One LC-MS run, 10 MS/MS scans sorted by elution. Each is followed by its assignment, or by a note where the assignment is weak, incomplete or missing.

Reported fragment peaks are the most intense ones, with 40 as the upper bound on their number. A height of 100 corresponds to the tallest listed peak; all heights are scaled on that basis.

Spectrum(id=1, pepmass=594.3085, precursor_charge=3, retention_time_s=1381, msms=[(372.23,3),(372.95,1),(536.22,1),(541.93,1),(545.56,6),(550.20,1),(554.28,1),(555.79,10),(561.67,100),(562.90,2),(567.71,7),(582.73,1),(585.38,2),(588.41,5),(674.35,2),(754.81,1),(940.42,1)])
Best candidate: (+229.16)-SK(+229.16)S(+79.97)HESQLGNR (confidence 60%) or (+229.16)-S(+79.97)K(+229.16)SHESQLGNR (confidence 25%)
Same sequence; the site is what is uncertain.
Protein: Kinase suppressor of Ras 1 (Ksr1, Q61097)
Position in protein: 295-305
Identified fragments, taking the likeliest candidate: b_3-H3PO4 2+ = 372.23, precursor-H3PO4 3+ = 561.67, precursor-H2O 3+ = 588.41, y_8 = 940.42

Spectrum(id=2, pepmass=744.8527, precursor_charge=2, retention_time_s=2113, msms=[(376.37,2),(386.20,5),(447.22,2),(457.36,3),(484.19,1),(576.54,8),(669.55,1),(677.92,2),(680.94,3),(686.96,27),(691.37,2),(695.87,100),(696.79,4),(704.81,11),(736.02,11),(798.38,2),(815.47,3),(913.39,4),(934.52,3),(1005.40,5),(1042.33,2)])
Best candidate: (+229.16)-SS(+79.97)ANEDEAK(+229.16) (confidence 50%) or (+229.16)-S(+79.97)SANEDEAK(+229.16) (confidence 50%)
Same sequence; the site is what is uncertain.
Protein: Synapsin-2 (Syn2, Q64332)
Position in protein: 561-569
Identified fragments, taking the likeliest candidate: y_1 = 376.37, b_2-H3PO4 = 386.20, y_2 = 447.22, b_3-H3PO4 = 457.36, b_2 = 484.19, y_3 = 576.54, precursor-H3PO4 2+ = 695.87, precursor-H2O 2+ = 736.02, b_5 = 798.38, b_6-H3PO4 = 815.47, b_6 = 913.39, y_6 = 934.52, y_7 = 1005.40, b_7 = 1042.33

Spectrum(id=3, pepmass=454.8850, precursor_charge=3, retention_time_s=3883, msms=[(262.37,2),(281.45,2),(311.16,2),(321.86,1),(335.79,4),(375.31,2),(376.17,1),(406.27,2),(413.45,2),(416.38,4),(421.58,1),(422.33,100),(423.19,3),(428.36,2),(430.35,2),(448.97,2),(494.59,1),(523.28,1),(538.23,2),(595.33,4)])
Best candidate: (+229.16)-S(+79.97)HSFGYSIR (confidence 75%) or (+229.16)-SHS(+79.97)FGYSIR (confidence 25%)
Same sequence; the site is what is uncertain.
Protein: Tpd52l1 protein (Tpd52l1, B2RUC1)
Position in protein: 130-138
Identified fragments, taking the likeliest candidate: b_4-H3PO4 2+ = 335.79, y_7-H2O 2+ = 406.27, precursor-H3PO4 3+ = 422.33, y_5 = 595.33

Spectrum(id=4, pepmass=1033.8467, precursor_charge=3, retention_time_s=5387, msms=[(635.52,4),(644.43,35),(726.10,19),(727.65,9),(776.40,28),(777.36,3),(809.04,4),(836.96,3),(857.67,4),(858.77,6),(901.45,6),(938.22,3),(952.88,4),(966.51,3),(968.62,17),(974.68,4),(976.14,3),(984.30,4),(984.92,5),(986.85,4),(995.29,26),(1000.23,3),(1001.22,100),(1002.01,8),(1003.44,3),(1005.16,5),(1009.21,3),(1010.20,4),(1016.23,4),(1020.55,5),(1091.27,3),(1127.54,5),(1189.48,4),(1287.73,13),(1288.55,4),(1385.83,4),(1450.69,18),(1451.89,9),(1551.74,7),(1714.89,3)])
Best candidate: (+229.16)-TSNSVEK(+229.16)T(+79.97)PS(+79.97)PPEPEPAGTAQK(+229.16) (confidence 30%) or (+229.16)-TS(+79.97)NSVEK(+229.16)TPS(+79.97)PPEPEPAGTAQK(+229.16) (confidence 10%) or (+229.16)-TSNS(+79.97)VEK(+229.16)TPS(+79.97)PPEPEPAGTAQK(+229.16) (confidence 10%) or (+229.16)-T(+79.97)SNSVEK(+229.16)TPS(+79.97)PPEPEPAGTAQK(+229.16) (confidence 5%)
Same sequence; the site is what is uncertain.
Identified fragments, taking the likeliest candidate: b_8-H3PO4 2+ = 644.43, y_12 2+ = 726.10, b_10-H3PO4 2+ = 776.40, y_14-H3PO4 2+ = 809.04, y_7 = 901.45, b_13-H3PO4 2+ = 938.22, precursor-H3PO4 3+ = 1001.22, y_9 = 1127.54, b_8-H3PO4 = 1287.73, b_8-H3PO4 M+1 = 1288.55, y_12 = 1450.69, b_10-H3PO4 = 1551.74, y_14 = 1714.89

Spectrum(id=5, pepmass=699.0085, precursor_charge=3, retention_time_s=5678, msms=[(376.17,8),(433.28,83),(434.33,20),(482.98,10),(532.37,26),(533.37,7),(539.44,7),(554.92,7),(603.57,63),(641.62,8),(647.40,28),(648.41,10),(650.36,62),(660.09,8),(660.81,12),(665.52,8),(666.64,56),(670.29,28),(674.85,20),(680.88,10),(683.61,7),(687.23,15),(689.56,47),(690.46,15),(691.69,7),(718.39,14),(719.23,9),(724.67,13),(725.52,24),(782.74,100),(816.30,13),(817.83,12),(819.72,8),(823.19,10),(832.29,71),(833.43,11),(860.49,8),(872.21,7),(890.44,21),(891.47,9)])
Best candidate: (+229.16)-SHS(+79.97)LDDLQGDADVGK(+229.16) (confidence 75%) or (+229.16)-S(+79.97)HSLDDLQGDADVGK(+229.16) (confidence 20%)
Same sequence; the site is what is uncertain.
Protein: SAM and SH3 domain-containing protein 1 (Sash1, P59808)
Position in protein: 829-843
Identified fragments, taking the likeliest candidate: y_1 or b_5-H3PO4 2+ = 376.17, y_2 = 433.28, y_2 M+1 = 434.33, b_6 2+ = 482.98, y_3 = 532.37, y_3 M+1 = 533.37, b_7 2+ = 539.44, b_8 2+ = 603.57, y_4 = 647.40, y_4 M+1 = 648.41, precursor-H3PO4 3+ = 666.64, b_10 2+ = 689.56, y_5 = 718.39, b_11 2+ = 724.67, b_12 2+ or b_13-H3PO4 2+ = 782.74, b_13 2+ = 832.29, y_6 = 833.43, b_14 2+ = 860.49, y_7 = 890.44, y_7 M+1 = 891.47

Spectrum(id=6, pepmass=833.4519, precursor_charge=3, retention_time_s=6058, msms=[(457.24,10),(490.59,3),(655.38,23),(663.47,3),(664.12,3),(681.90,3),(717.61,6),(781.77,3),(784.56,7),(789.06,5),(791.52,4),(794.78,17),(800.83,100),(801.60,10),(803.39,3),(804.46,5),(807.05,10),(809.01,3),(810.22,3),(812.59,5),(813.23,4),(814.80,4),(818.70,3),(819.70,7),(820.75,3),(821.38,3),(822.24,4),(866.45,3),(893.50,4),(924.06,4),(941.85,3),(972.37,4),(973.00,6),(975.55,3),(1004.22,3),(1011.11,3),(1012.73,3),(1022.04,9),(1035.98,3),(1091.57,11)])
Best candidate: (+229.16)-LNPPPAPPARS(+79.97)PTTELSSK(+229.16) (confidence 98%)
Molecular formula: C102[13C]8H183N26[15N]2O35P
Bond coverage: 4 of 18
Protein: WAS/WASL-interacting protein family member 3 (Wipf3, P0C7L0)
Position in protein: 382-400
Order not shown by the fragments: L1-N2, P3-S11, P12-T13, T14-E15, L16-K19
Identified fragments: b_2 = 457.24, b_11-H3PO4 2+ = 655.38, y_4 = 663.47, b_13-H2O 2+ or b_13-NH3 2+ = 794.78, precursor-H3PO4 3+ = 800.83, b_13 2+ = 803.39, y_6 = 893.50, y_16-H3PO4 2+ = 924.06, y_8 = 1091.57

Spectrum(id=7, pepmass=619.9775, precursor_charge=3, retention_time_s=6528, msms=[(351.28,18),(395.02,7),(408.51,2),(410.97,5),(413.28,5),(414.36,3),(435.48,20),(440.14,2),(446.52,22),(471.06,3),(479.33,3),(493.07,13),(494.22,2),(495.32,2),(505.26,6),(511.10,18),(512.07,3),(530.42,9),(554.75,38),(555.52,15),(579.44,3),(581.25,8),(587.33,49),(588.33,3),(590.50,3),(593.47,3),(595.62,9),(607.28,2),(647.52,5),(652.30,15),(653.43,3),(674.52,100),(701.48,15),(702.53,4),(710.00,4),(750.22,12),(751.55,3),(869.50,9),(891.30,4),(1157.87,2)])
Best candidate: (+42.01)-S(+79.97)ETAPAAPAAPAPVEK(+229.16) (confidence 85%) or (+42.01)-SET(+79.97)APAAPAAPAPVEK(+229.16) (confidence 15%)
Same sequence; the site is what is uncertain.
Molecular formula: C76[13C]4H130N18[15N]O29P
Bond coverage: 7 of 15
Protein: Histone H1.3 (H1-3, P43277)
Position in protein: 2-17
Order not shown by the fragments: S1-T3, P5-A6, P8-A10, P11-A12, P13-V14, E15-K16
Identified fragments, taking the likeliest candidate: y_4 2+ = 351.28, b_4-H3PO4 = 413.28, y_6 2+ = 435.48, b_3 = 440.14, b_10-H3PO4 2+ = 446.52, b_4-H2O = 493.07, b_4-H2O M+1 = 494.22, y_2 = 505.26, b_4 = 511.10, b_4 M+1 = 512.07, b_12-H3PO4 2+ = 530.42, y_9 2+ = 554.75, b_6-H3PO4 = 581.25, precursor-H3PO4 3+ = 587.33, y_10 2+ = 590.50, b_7-H3PO4 = 652.30, b_7-H3PO4 M+1 = 653.43, y_12 2+ = 674.52, y_4 = 701.48, y_4 M+1 = 702.53, y_13 2+ = 710.00, b_7 = 750.22, y_14-H2O 2+ = 751.55, y_6 = 869.50, b_10-H3PO4 = 891.30

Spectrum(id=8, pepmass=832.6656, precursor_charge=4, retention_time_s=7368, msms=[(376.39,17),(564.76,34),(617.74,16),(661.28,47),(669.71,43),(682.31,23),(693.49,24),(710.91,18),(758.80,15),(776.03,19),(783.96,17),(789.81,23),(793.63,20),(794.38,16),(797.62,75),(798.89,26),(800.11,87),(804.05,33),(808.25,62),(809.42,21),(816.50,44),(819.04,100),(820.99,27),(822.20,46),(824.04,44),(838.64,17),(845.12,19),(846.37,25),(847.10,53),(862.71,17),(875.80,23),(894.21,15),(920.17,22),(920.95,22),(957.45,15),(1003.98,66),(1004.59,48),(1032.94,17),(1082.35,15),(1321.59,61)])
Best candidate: (+229.16)-SGDSSGSGSGGGGAAPAFPPPPES(+79.97)PPALRPK(+229.16) (confidence 90%)
Molecular formula: C136[13C]8H226N37[15N]2O49P
Bond coverage: 6 of 30
Protein: Voltage-dependent calcium channel beta subunit-associated regulatory protein (Cbarp, Q66L44)
Position in protein: 455-485
Order not shown by the fragments: S1-G8, S9-A14, P16-A17, P19-P30
Identified fragments: y_1 = 376.39, b_15 2+ = 661.28, y_16 3+ = 669.71, y_17 3+ = 693.49, y_13-H3PO4 2+ = 797.62, precursor-H3PO4 4+ = 808.25, b_18 2+ = 819.04, y_23 3+ = 822.20, b_8-H2O or y_13 2+ = 846.37, y_14 2+ = 920.17, y_16 2+ or b_22-H2O 2+ = 1003.98, b_15 = 1321.59

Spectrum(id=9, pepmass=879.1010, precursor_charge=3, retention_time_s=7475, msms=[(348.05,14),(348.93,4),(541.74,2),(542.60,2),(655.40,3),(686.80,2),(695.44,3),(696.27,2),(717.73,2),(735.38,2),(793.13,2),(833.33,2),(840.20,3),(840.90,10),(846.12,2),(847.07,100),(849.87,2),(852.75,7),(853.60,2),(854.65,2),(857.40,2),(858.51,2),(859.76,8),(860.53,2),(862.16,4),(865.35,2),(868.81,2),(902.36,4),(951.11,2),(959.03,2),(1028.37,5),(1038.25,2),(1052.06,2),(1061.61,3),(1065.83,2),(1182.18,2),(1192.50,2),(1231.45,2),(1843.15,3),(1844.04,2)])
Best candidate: (+229.16)-ALS(+79.97)HDSIFFPESGQDPARPVR (confidence 90%)
Molecular formula: C111[13C]4H177N31[15N]O37P
Bond coverage: 3 of 20
Protein: Capping protein inhibiting regulator of actin like (Cracdl, E9Q3M9)
Position in protein: 90-110
Order not shown by the fragments: A1-S3, H4-D5, S6-D15, P16-R21
Identified fragments: y_6 2+ = 348.05, y_6 = 695.44, b_5-H3PO4 = 735.38, b_5 = 833.33, y_18 2+ = 1028.37

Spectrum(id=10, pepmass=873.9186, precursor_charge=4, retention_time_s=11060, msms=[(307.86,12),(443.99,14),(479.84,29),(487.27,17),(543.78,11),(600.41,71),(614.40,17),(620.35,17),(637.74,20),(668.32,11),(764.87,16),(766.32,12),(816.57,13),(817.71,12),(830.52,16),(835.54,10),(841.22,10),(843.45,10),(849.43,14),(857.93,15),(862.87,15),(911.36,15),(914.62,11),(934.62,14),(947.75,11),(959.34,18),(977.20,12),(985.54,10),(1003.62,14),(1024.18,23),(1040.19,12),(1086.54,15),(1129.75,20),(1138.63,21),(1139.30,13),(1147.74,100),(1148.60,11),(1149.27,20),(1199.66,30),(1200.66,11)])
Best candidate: (+229.16)-TVAISDAAQLPQDYC(+57.02)TTPGGTLFSTT(+79.97)PGGTR (confidence 80%)
Identified fragments: y_5 = 487.27, b_10 2+ = 600.41, b_4 = 614.40, y_6 = 668.32, precursor-H3PO4 4+ = 849.43, b_17-H2O 2+ = 1024.18, b_9 = 1086.54, b_20-H2O 2+ = 1129.75, b_20 2+ or y_21-H2O 2+ = 1138.63, y_21 2+ = 1147.74, b_10 = 1199.66, b_10 M+1 = 1200.66

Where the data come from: This sample is of Mus musculus origin. Recorded for this sample: material: striatum; treatment: L-DOPA; extract: phosphopeptide enrichment (Fe-NTA). The sample was digested using trypsin. Fragmentation: CID; instrument: Orbitrap Fusion. Low-resolution MS/MS; allow 0.5 m/z on fragment masses.